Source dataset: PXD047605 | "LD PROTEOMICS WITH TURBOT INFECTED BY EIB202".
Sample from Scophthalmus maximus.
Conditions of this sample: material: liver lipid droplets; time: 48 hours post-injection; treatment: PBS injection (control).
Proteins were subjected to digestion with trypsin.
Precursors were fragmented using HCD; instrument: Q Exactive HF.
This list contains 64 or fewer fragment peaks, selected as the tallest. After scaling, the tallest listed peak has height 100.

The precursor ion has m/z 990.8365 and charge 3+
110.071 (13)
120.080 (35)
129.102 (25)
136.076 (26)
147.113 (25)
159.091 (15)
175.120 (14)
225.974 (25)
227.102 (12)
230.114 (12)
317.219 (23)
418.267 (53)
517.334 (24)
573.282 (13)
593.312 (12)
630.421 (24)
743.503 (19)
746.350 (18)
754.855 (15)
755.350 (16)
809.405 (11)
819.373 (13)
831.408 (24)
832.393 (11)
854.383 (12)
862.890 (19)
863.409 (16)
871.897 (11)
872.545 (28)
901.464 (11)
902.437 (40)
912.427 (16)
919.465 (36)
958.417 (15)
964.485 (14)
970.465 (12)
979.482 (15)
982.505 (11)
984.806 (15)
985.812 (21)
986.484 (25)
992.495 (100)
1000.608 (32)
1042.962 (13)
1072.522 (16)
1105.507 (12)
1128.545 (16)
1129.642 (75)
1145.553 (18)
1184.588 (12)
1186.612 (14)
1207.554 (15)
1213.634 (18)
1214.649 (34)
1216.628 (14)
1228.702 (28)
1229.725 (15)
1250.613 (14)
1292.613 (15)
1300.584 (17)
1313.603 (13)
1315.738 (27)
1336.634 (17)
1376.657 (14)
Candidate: QTAPIHAEAPEFTDM(+15.99)SVEQEILVTGIK
ID confidence: 90%
Other possibilities: n/a
Elemental formula: C130H208N32O45S
Measured neutral mass: 2969.488 Da
Order not shown by the fragments: Q1-T2, A3-A9, P10-E11, T13-D14, G25-I26
What each peak is:
110.071 (13) (imm H)
120.080 (35) (imm F)
129.102 (25) (y1-H2O)
136.076 (26) (unknown)
147.113 (25) (y1)
159.091 (15) (unknown)
175.120 (14) (unknown)
225.974 (25) (unknown)
227.102 (12) (internal PE)
230.114 (12) (b2)
317.219 (23) (y3)
418.267 (53) (y4)
517.334 (24) (y5)
573.282 (13) (b11++)
593.312 (12) (unknown)
630.421 (24) (y6)
743.503 (19) (y7)
746.350 (18) (b14-NH3++)
754.855 (15) (b14++)
755.350 (16) (b14++ iso1)
809.405 (11) (unknown)
819.373 (13) (b15-H2O++)
831.408 (24) (b8-NH3)
832.393 (11) (unknown)
854.383 (12) (unknown)
862.890 (19) (b16-H2O++)
863.409 (16) (unknown)
871.897 (11) (b16++)
872.545 (28) (y8)
901.464 (11) (b9-H2O)
902.437 (40) (b9-NH3)
912.427 (16) (b17-H2O++)
919.465 (36) (b9)
958.417 (15) (unknown)
964.485 (14) (unknown)
970.465 (12) (unknown)
979.482 (15) (unknown)
982.505 (11) (unknown)
984.806 (15) (unknown)
985.812 (21) (unknown)
986.484 (25) (unknown)
992.495 (100) (unknown)
1000.608 (32) (y9)
1042.962 (13) (unknown)
1072.522 (16) (unknown)
1105.507 (12) (unknown)
1128.545 (16) (b11-NH3)
1129.642 (75) (y10)
1145.553 (18) (b11)
1184.588 (12) (unknown)
1186.612 (14) (unknown)
1207.554 (15) (unknown)
1213.634 (18) (unknown)
1214.649 (34) (unknown)
1216.628 (14) (unknown)
1228.702 (28) (y11)
1229.725 (15) (unknown)
1250.613 (14) (unknown)
1292.613 (15) (b12)
1300.584 (17) (unknown)
1313.603 (13) (unknown)
1315.738 (27) (y12)
1336.634 (17) (unknown)
1376.657 (14) (b13-NH3)